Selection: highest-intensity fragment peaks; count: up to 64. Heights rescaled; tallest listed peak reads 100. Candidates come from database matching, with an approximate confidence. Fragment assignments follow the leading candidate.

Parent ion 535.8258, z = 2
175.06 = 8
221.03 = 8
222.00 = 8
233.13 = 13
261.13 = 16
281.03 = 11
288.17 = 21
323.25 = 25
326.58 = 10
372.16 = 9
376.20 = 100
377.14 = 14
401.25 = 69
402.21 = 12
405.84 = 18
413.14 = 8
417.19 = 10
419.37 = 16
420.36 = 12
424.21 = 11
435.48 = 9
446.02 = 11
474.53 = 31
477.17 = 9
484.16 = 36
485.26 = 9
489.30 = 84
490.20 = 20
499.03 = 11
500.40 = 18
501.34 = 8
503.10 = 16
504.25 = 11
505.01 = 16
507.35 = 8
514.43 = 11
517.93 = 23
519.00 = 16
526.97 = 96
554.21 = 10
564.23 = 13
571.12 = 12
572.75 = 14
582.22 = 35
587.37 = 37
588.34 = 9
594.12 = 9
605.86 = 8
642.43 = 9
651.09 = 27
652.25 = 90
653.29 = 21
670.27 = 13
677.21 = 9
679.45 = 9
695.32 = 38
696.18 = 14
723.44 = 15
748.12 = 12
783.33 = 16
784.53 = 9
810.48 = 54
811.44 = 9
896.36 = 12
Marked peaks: 376.20 y1 +K[TMT6plex], 489.30 y2 +I, 652.25 y3 +Y, 723.44 y4 +A, 810.48 y5 +S, 405.84 y5^2, 261.13 b2 +IF, 582.22 b5 +SAY, 695.32 b6 +I, 401.25 b4-H2O, 564.23 b5-H2O, 233.13 a2, 526.97 precursor-H2O^2, 377.14 y1 iso1, 402.21 b4-H2O iso1, 490.20 y2 iso1, 653.29 y3 iso1, 696.18 b6 iso1, 811.44 y5 iso1
Best match: IFSAYIK[TMT6plex]
Est. probability: 0.98
Not ruled out: none in contention
Modified residues: a TMT 6/10/11-plex tag on K7
Theoretical neutral mass: 1069.6375 Da
Bond coverage: 5 of 6
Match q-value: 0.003
Measured neutral mass: 1069.637 Da
Order not shown by the fragments: I1-F2

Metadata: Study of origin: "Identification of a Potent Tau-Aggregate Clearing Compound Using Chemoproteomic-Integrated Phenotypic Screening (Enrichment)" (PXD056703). Biological source: Homo sapiens. Experimental condition: strain: SH-SY5Y; material: cell lysate; extract: streptavidin enrichment of probe-labelled proteins. The proteins had been digested by trypsin. Acquired on Orbitrap Fusion Lumos with CID. Fragment tolerance: 0.5 m/z.